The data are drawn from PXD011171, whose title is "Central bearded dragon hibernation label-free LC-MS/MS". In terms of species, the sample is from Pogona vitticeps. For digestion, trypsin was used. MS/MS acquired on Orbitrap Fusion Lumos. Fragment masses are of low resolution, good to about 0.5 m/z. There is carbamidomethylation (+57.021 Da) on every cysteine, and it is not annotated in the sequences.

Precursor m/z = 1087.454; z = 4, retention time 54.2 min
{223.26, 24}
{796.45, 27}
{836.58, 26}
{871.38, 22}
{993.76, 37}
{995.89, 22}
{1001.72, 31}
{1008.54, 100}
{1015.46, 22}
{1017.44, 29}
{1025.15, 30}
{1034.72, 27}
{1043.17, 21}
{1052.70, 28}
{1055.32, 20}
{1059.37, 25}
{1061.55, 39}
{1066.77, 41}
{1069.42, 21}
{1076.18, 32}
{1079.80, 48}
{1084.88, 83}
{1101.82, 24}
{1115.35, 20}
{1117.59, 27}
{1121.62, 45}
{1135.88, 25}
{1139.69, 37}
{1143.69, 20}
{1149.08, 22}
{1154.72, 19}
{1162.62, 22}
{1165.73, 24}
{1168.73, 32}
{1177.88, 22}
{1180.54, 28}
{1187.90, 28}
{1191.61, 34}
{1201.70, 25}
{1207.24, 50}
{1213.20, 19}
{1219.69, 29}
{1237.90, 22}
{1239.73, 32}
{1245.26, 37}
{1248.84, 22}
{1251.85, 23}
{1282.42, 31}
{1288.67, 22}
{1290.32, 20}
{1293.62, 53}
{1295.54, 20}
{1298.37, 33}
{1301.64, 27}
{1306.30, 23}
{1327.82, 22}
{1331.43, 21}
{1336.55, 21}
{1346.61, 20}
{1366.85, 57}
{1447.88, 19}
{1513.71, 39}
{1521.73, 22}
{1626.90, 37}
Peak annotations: y7+ = 796.45, y9+ +PD = 1008.54, y10+ +L = 1121.62, y12+ +GD = 1293.62, y14+ +GY = 1513.71, y21++ = 1177.88, y24++ +SQY = 1366.85, y26+++ +HD = 995.89, y30+++ = 1139.69, y32+++ +DS = 1207.24, y33+++ +N = 1245.26, b10+ = 1191.61, y11-NH3+ = 1219.69, b12-NH3+ = 1346.61, a2+ = 223.26, y31+++ or y21-H2O++ = 1168.73
Assignment: SYNSYNDSYPDGHDSQYRPFMGHDGYGDLPDNYGSLSR
How sure: 0.90
Other contenders: none close
Formula: C188H256N52O67S
Intensity explained: 33%
Bond coverage: 12 of 37
Source protein: Splicing regulator ARVCF isoform X1 (ARVCF, A0ABM5F324)
Taxon: Pogona vitticeps